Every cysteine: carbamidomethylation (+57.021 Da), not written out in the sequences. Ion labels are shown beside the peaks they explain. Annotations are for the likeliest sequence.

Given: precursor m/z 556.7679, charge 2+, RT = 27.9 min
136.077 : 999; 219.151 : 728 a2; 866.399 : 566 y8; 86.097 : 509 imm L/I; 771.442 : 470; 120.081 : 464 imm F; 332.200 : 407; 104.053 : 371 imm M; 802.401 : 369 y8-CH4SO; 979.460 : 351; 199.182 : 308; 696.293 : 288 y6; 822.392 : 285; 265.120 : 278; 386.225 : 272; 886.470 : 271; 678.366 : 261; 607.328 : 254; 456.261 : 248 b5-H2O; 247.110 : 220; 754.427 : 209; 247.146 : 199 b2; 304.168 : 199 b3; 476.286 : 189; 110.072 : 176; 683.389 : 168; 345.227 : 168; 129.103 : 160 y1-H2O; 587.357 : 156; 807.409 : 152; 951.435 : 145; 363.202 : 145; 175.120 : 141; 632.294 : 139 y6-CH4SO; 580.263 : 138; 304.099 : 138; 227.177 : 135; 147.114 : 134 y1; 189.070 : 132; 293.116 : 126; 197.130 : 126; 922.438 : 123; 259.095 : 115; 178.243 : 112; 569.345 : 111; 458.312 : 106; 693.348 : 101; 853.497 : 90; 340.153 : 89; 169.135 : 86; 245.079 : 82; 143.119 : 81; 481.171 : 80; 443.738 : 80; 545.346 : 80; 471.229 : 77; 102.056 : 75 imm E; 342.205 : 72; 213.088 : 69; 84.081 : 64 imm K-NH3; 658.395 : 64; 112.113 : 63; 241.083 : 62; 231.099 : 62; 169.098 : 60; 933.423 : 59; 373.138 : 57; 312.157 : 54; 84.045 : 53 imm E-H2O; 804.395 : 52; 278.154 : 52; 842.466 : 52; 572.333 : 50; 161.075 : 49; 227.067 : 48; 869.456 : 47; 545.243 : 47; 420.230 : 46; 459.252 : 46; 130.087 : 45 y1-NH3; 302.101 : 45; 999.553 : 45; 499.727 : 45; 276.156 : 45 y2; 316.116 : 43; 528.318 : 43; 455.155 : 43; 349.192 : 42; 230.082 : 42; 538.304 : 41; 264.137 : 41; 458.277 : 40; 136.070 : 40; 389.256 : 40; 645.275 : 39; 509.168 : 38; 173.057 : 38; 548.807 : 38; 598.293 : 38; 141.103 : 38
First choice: FVGIGTM[Oxidation]DEK 99%
Modified residues: oxidation on M7; Bonds covered: 5 of 9; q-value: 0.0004; Residues the ladder does not order: F1-V2, G5-D8
Looks chimeric with: MGDEAMLSTR [z=2] - y1 175.120 | b2 189.070 | b3 304.099 | y3 363.202 | y4 476.286 | y5 607.328 | y6 678.366 | y7 807.409 | y8 922.438 | y9 979.460

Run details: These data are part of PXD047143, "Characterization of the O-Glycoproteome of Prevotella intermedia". Material from Prevotella intermedia ATCC 25611 = DSM 20706 was analysed. Sample conditions: strain: ATCC 25611. The proteins underwent trypsin digestion. MS instrument: Orbitrap Fusion Lumos | fragmentation: HCD.